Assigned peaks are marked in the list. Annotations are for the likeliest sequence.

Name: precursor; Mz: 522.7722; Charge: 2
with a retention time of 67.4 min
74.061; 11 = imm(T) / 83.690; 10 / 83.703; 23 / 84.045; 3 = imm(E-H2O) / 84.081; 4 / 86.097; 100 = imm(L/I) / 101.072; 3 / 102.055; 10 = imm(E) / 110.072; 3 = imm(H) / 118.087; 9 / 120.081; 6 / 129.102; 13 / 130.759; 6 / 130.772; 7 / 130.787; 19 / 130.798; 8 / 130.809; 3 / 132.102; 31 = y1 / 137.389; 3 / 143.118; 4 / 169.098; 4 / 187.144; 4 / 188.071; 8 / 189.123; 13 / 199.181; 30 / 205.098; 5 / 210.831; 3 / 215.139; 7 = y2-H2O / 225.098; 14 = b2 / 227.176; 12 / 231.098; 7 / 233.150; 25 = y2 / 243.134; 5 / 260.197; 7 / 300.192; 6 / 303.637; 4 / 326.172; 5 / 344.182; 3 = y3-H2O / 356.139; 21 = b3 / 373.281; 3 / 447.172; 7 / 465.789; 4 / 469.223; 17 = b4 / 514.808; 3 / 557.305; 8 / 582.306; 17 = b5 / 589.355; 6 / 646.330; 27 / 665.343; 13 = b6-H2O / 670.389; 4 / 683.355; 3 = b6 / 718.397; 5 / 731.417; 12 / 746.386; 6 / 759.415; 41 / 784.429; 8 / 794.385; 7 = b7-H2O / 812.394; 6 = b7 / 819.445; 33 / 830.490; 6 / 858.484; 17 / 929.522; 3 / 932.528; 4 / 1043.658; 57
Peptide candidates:
#1 SHMILTETL, probability 99%
Modified residues: none
Calculated monoisotopic mass: 1043.5321 Da
Error: -2.2 ppm
Intensity explained: 38%
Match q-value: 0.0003
Species: Homo sapiens
Stretches of unproven order: S1-H2

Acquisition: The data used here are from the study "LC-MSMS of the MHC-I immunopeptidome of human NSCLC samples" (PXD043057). This sample is of Homo sapiens origin. Sample conditions: material: lung tumor tissue; clinical group: non-small cell lung carcinoma; extract: MHC class I immunoprecipitation (W6/32), eluted peptides. Note that the peptides were measured with no protease digestion. These spectra were measured on orbitrap.